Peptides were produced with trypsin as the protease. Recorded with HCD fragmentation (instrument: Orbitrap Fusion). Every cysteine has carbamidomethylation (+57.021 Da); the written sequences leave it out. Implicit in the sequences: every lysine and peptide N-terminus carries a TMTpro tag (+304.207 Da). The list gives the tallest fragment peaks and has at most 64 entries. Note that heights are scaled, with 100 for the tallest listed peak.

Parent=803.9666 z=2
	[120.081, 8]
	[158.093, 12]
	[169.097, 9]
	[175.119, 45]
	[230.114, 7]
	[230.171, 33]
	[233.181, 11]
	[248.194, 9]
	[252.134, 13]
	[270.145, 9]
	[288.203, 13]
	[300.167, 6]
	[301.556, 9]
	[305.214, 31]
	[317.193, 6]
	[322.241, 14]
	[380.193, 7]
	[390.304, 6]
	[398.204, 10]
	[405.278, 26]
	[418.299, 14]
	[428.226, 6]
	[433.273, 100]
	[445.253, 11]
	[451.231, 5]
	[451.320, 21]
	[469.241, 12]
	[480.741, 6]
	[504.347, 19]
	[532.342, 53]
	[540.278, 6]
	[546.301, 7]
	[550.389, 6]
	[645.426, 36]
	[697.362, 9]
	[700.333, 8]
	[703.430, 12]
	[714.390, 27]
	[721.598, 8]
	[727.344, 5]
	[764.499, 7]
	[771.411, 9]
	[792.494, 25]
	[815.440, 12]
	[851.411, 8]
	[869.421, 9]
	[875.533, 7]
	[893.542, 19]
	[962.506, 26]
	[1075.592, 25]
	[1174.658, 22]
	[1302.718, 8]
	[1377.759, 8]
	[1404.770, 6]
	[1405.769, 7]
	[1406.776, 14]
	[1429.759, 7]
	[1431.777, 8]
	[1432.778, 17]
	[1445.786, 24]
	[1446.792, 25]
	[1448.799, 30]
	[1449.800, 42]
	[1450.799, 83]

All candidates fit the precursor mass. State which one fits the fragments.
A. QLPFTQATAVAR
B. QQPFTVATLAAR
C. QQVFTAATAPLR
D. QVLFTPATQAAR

D, namely QVLFTPATQAAR.

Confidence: 0.99
Labelled peaks: 120.081 -> Imm-F, 158.093 -> y(1)-NH3, 169.097 -> int(PA), 175.119 -> y(1), 230.114 -> int(TQ), 252.134 -> int(TPA-H2O), 270.145 -> int(TPA), 300.167 -> y(3)-NH3, 305.214 -> whole tag, 317.193 -> y(3), 398.204 -> int(PATQ), 405.278 -> a(1), 428.226 -> y(4)-NH3, 433.273 -> b(1), 445.253 -> y(4), 469.241 -> int(PATQA), 504.347 -> a(2), 532.342 -> b(2), 540.278 -> int(PATQAA), 546.301 -> y(5), 645.426 -> b(3), 697.362 -> y(7)-NH3, 714.390 -> y(7), 764.499 -> a(4), 792.494 -> b(4), 815.440 -> y(8), 875.533 -> b(5)-H2O, 893.542 -> b(5), 962.506 -> y(9), 1075.592 -> y(10), 1174.658 -> y(11)